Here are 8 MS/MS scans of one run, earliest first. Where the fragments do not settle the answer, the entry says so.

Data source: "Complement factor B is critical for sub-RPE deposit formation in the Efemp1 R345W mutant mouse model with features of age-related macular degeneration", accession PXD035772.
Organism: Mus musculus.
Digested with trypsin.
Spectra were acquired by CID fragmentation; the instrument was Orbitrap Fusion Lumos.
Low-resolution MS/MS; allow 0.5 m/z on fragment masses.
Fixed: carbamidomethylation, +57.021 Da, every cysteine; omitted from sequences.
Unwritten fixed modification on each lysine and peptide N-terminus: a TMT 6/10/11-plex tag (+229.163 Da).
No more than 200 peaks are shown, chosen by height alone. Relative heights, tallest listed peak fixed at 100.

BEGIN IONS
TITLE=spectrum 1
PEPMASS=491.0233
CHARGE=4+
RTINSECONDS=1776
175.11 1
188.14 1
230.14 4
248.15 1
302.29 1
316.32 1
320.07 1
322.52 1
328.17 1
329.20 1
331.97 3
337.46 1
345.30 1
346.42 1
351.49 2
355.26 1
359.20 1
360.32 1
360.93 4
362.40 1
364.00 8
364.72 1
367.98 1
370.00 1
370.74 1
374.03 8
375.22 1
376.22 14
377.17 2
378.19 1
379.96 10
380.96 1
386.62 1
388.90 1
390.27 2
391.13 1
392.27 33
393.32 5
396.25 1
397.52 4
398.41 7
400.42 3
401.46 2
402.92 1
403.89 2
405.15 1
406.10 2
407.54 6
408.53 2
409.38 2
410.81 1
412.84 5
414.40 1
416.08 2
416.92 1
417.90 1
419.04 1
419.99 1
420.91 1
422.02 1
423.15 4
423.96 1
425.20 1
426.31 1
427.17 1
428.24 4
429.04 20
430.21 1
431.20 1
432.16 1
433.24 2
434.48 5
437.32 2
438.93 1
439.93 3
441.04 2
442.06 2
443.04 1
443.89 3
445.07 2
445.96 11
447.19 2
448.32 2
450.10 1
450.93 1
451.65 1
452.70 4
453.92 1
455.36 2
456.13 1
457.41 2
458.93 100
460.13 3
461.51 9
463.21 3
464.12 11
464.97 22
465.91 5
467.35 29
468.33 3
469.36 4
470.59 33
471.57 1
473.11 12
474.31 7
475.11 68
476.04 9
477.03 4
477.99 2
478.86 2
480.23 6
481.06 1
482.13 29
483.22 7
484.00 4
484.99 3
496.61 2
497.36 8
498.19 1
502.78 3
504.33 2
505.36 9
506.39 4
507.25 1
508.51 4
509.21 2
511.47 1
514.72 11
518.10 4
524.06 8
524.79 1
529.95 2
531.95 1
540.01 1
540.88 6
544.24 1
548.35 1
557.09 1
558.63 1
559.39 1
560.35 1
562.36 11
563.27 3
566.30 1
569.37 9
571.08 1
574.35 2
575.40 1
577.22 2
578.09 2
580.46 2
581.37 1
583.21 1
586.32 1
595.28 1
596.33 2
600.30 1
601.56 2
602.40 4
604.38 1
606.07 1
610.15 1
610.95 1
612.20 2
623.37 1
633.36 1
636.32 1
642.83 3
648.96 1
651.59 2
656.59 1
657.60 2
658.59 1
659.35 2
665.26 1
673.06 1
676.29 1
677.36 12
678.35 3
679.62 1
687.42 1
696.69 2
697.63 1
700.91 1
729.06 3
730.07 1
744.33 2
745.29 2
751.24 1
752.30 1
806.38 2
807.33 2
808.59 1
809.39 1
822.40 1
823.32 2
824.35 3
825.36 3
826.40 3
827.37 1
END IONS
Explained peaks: none made
Rank 1: unidentified

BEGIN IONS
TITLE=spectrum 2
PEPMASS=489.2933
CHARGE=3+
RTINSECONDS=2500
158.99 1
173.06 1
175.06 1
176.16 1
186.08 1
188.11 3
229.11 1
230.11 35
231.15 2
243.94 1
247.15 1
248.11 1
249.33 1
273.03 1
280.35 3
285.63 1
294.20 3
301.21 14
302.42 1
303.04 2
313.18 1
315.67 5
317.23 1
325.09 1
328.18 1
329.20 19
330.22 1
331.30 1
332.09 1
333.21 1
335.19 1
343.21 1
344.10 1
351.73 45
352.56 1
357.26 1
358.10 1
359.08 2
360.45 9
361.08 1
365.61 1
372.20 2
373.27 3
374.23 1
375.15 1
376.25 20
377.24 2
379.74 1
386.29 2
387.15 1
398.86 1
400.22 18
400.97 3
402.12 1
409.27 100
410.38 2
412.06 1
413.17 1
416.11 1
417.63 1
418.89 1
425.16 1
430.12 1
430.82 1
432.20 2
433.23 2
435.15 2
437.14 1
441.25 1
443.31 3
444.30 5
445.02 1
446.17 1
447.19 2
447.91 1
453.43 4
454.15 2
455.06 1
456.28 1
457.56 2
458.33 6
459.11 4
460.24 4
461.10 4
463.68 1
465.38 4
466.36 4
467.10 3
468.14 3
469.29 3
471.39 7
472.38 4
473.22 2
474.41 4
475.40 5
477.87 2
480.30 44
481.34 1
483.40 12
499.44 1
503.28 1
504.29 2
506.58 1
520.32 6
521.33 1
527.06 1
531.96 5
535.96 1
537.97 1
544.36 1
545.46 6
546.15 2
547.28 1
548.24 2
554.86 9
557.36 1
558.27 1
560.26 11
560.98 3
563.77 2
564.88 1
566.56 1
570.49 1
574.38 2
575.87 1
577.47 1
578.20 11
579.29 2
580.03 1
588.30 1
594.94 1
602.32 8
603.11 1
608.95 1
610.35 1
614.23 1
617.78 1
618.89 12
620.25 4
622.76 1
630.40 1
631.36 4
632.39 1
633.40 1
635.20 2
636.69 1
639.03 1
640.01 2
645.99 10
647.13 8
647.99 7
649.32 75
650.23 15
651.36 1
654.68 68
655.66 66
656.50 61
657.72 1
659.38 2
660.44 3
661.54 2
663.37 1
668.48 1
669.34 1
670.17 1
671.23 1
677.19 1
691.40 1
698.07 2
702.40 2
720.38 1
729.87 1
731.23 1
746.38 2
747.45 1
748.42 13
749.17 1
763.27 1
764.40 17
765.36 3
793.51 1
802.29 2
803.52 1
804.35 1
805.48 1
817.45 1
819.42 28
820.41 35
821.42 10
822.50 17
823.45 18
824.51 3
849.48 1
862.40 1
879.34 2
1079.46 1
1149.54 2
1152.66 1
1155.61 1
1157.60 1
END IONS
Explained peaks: none made
Rank 1: unassigned

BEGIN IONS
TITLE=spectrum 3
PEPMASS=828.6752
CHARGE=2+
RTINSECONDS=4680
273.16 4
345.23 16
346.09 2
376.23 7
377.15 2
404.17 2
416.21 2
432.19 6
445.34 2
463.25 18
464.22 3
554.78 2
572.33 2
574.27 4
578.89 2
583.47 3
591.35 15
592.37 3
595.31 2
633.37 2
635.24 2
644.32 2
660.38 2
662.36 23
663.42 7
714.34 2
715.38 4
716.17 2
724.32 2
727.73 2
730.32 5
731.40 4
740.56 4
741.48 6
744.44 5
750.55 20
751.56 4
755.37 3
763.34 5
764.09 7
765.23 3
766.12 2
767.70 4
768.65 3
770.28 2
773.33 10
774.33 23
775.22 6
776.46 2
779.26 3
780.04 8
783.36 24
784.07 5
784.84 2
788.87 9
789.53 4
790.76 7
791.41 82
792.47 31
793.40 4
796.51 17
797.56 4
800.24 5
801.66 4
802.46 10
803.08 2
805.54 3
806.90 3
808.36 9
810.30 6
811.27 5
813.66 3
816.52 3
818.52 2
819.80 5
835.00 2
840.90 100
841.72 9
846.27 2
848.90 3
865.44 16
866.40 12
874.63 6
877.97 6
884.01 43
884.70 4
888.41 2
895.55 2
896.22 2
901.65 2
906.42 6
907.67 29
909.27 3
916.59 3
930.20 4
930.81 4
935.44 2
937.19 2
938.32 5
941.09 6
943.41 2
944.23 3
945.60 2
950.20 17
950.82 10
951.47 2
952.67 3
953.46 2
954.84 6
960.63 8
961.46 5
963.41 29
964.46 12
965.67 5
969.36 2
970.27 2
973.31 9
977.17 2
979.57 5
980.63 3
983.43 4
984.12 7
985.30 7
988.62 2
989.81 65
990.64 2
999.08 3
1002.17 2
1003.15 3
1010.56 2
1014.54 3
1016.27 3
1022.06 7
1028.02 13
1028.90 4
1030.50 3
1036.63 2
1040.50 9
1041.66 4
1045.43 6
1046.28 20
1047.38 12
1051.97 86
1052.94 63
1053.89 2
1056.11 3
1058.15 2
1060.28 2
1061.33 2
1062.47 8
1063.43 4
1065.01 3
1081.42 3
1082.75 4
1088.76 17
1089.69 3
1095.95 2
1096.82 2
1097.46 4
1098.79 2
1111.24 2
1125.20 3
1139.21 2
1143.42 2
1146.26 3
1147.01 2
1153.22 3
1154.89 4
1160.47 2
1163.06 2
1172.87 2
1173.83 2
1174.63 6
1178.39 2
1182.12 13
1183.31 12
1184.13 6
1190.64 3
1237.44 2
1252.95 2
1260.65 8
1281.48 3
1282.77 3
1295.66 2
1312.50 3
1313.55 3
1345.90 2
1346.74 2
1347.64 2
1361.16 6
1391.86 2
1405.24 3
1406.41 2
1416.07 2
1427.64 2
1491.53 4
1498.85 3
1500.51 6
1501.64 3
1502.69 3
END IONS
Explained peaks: none made
Rank 1: no confident match

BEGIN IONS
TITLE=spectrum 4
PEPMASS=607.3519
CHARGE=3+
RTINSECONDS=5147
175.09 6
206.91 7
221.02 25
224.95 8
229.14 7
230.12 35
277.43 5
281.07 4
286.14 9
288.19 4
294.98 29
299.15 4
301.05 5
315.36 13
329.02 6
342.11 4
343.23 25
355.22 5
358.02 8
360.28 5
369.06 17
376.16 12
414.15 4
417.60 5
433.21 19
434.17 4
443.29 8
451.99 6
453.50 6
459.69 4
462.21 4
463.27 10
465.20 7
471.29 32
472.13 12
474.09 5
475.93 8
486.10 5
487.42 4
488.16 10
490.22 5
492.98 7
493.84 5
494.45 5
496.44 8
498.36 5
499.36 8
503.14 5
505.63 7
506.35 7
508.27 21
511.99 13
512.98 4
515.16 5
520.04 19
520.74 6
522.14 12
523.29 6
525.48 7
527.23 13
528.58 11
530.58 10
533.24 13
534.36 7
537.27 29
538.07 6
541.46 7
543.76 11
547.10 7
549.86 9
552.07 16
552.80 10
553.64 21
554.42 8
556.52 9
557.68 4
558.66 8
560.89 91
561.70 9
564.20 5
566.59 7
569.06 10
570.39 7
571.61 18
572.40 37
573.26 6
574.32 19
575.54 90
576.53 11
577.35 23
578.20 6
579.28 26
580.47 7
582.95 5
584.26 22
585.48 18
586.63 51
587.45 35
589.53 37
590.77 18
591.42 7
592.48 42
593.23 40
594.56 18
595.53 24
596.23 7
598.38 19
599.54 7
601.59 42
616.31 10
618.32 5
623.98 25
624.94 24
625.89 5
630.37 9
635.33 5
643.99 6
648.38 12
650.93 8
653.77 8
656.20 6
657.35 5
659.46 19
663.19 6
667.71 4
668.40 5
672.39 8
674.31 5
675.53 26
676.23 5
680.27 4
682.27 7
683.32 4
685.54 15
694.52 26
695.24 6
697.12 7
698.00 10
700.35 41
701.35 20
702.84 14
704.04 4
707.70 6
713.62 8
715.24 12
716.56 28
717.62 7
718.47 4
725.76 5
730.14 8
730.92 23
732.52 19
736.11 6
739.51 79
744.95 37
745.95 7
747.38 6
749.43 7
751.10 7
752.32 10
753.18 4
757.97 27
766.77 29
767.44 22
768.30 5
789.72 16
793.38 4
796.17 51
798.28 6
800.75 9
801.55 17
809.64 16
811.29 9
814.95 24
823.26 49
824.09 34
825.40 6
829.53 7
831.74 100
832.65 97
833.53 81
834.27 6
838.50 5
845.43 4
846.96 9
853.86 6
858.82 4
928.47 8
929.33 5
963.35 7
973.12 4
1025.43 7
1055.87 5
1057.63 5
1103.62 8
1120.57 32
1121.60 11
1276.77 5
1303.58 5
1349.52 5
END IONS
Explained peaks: 589.53 [y3]; 675.53 [y9 2+]; 739.51 [y10 2+]; 343.23 [b1]; 471.29 [b2]; 586.63 [b3]; 552.07 [b7 2+]; 315.36 [a1]; 488.16 [y6 2+ or b6 2+]; 601.59 [precursor-H2O 3+]; 472.13 [b2 M+1]
Rank 1: LQDLFQQEKGR - speculative, 35%

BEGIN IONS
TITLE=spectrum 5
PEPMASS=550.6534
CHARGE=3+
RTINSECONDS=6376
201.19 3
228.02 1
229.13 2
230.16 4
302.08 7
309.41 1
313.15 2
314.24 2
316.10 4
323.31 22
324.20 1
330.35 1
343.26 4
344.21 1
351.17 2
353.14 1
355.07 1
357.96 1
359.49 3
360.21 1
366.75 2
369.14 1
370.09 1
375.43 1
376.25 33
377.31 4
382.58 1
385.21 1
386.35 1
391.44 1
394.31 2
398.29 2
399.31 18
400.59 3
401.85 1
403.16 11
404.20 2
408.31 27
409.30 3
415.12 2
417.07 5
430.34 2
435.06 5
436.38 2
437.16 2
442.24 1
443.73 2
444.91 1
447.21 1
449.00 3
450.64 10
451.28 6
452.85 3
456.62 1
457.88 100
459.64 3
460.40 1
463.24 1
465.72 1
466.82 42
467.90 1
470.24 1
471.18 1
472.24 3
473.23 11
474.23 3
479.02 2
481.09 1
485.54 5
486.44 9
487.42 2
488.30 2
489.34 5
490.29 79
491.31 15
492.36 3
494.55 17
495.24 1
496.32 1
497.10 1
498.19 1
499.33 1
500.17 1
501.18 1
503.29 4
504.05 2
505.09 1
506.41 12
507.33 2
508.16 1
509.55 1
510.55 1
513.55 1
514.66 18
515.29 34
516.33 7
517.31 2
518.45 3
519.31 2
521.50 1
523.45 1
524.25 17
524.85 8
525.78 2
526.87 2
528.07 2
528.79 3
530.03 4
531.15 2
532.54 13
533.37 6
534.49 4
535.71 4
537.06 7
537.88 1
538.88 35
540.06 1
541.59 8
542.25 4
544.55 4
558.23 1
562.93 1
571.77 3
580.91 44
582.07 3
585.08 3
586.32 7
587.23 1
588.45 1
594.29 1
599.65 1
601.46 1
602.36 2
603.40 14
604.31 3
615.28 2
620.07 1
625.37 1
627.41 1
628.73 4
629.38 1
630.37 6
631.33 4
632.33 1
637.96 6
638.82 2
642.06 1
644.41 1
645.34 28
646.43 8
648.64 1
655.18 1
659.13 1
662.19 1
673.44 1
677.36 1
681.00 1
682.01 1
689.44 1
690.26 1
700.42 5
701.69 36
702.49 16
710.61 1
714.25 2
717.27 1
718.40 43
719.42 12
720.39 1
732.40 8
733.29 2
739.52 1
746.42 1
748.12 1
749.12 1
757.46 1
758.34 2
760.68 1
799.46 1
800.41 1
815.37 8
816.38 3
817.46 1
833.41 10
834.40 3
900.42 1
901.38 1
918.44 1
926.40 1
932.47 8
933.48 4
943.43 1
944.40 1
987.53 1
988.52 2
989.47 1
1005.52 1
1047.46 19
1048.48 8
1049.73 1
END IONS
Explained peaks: 376.25 [y1]; 490.29 [y2]; 603.40 [y3]; 718.40 [y4]; 503.29 [y7 2+]; 645.34 [b4]; 323.31 [b4 2+]; 732.40 [b5]; 833.41 [b6]; 932.47 [b7]; 466.82 [b7 2+]; 1047.46 [b8]; 524.25 [b8 2+]; 580.91 [b9 2+]; 472.24 [y2-H2O]; 473.23 [y2-NH3]; 586.32 [y3-NH3]; 700.42 [y4-H2O]; 815.37 [b6-H2O]; 408.31 [b6-H2O 2+]; 457.88 [b7-H2O 2+]; 403.16 [a2]; 515.29 [b8-H2O 2+ or b3-NH3]; 377.31 [y1 M+1]; 474.23 [y2-NH3 M+1]; 491.31 [y2 M+1]; 587.23 [y3-NH3 M+1]; 604.31 [y3 M+1]; 646.43 [b4 M+1]; 719.42 [y4 M+1]; 733.29 [b5 M+1]; 834.40 [b6 M+1]; 933.48 [b7 M+1]; 1048.48 [b8 M+1]
Rank 1: SNTISTVDLNK - firm, 98%
Calculated monoisotopic mass: 1648.9401 Da; Precursor error: -1.1 ppm; Matched intensity: 56%

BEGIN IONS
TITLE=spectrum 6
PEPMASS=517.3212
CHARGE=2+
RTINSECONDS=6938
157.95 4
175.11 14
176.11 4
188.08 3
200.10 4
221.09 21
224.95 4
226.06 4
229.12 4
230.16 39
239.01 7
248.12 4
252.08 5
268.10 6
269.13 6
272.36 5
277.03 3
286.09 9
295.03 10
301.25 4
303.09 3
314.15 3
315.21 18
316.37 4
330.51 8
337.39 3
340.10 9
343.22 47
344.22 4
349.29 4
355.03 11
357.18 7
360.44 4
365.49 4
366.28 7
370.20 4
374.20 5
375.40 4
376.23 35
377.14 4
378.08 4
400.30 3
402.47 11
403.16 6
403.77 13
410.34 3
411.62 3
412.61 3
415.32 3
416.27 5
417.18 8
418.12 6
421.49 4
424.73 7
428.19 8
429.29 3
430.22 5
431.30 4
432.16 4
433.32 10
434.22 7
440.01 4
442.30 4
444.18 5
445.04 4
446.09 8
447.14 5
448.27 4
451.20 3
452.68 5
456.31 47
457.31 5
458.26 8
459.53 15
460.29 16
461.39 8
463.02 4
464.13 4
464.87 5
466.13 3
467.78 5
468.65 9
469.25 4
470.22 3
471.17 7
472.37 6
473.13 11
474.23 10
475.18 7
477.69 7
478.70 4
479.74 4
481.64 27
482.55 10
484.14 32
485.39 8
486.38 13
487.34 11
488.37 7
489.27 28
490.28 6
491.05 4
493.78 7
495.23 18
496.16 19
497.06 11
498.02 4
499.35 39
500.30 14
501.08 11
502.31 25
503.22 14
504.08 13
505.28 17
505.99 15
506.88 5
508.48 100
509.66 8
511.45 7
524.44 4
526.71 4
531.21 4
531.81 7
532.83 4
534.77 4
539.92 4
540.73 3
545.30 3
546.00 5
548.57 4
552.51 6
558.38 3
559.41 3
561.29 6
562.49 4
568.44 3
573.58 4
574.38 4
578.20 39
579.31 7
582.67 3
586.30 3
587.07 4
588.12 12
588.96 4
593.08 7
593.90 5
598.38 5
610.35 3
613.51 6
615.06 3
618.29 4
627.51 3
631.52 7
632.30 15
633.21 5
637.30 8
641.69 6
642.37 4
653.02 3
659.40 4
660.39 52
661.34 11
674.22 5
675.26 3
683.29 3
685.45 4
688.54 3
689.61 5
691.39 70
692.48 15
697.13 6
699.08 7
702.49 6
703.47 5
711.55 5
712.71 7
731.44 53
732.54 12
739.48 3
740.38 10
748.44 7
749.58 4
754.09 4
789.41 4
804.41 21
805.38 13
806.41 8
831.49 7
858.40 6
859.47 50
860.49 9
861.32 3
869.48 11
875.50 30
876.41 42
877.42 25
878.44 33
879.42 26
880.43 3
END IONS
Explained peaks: 175.11 [y1]; 374.20 [y3]; 578.20 [y5]; 691.39 [y6]; 343.22 [b1]; 456.31 [b2]; 660.39 [b4]; 731.44 [b5]; 859.47 [b6]; 286.09 [y2-NH3]; 495.23 [b3-H2O]; 642.37 [b4-H2O]; 315.21 [a1]; 508.48 [precursor-H2O 2+]; 457.31 [b2 M+1]; 579.31 [y5 M+1]; 661.34 [b4 M+1]; 692.48 [y6 M+1]; 732.54 [b5 M+1]; 860.49 [b6 M+1]
Rank 1: LIGFAQR - tentative, 50%

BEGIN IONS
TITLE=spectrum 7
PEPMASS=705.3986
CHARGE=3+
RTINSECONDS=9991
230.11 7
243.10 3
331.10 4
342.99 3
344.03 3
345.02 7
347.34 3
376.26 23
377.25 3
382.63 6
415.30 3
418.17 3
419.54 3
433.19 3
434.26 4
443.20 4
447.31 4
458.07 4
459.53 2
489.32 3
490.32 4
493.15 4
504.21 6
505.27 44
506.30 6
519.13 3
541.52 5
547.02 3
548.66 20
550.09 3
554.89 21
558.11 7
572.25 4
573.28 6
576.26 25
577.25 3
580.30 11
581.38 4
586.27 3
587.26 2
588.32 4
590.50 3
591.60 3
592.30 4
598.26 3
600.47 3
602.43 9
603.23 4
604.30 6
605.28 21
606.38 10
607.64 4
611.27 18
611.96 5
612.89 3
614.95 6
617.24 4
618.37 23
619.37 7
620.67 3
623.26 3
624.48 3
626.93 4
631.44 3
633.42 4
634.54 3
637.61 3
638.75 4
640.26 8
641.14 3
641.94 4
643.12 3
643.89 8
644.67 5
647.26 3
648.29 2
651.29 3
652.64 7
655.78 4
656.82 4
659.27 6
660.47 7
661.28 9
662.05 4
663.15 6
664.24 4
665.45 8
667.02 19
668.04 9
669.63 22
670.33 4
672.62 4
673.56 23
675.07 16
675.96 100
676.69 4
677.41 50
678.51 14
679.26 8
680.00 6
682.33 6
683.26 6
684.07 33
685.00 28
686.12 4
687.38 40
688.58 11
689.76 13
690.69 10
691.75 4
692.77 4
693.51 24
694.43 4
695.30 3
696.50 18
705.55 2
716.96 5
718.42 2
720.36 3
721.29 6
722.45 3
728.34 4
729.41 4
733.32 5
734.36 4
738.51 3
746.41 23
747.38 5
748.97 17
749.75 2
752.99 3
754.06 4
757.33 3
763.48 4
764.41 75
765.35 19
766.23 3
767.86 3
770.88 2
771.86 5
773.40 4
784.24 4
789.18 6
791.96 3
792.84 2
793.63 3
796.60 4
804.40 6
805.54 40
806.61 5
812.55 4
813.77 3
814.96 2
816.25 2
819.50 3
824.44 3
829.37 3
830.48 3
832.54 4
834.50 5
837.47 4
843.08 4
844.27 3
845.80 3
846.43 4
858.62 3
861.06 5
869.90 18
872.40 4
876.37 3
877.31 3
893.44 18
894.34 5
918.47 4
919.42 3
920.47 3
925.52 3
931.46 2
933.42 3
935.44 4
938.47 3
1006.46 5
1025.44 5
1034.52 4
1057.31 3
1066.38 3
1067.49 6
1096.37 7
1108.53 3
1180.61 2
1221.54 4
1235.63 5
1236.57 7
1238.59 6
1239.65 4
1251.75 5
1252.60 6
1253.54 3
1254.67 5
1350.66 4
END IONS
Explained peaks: 376.26 [y1]; 746.41 [y4]; 554.89 [y7 2+]; 684.07 [y10 2+]; 434.26 [b2]; 660.47 [b4]; 834.50 [b6]; 935.44 [b7]; 805.54 [b13 2+]; 576.26 [b9-H2O 2+]; 869.90 [b14 2+ or y14 2+]
Rank 1: FGLISSTAYAQEIQK - tentative, 45%; or QDEVLQARAQELQK - speculative, 20%; or TPYKSQADSTAEK at M+1 - speculative, 10%
The evidence is split between these peptides.

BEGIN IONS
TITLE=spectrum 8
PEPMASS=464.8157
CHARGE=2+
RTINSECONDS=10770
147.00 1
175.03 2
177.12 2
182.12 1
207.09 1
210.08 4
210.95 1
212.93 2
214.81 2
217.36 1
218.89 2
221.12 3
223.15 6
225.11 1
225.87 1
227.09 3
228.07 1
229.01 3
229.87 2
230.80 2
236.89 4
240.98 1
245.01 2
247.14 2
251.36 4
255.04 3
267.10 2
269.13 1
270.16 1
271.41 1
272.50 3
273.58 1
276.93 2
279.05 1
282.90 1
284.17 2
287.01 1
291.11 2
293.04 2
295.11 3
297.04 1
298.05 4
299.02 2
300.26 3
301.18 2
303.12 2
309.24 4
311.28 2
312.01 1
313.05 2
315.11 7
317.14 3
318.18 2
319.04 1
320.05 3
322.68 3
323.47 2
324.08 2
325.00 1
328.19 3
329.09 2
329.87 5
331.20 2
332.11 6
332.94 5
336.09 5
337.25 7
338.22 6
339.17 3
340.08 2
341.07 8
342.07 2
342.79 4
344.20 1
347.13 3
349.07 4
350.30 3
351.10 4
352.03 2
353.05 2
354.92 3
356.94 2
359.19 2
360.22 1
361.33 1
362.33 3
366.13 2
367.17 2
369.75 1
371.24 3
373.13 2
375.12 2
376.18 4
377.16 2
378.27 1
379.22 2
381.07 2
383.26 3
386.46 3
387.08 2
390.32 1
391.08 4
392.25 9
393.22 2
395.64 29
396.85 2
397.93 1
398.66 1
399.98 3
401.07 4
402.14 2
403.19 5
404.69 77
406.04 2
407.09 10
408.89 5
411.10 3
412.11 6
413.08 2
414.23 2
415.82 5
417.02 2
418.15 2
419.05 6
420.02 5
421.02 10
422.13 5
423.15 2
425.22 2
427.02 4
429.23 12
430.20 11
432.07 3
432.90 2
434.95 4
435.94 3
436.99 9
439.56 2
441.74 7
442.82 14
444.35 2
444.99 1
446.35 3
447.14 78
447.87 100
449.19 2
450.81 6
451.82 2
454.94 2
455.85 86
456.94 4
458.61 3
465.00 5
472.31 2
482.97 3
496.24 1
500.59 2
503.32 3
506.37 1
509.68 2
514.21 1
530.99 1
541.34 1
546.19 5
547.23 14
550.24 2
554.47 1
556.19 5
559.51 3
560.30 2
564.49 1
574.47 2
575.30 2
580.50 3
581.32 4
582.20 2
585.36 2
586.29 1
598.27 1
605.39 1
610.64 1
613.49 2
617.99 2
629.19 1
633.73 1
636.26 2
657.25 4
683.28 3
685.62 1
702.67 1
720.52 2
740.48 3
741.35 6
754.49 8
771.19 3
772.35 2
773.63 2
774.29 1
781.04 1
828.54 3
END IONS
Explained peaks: none made
Rank 1: unknown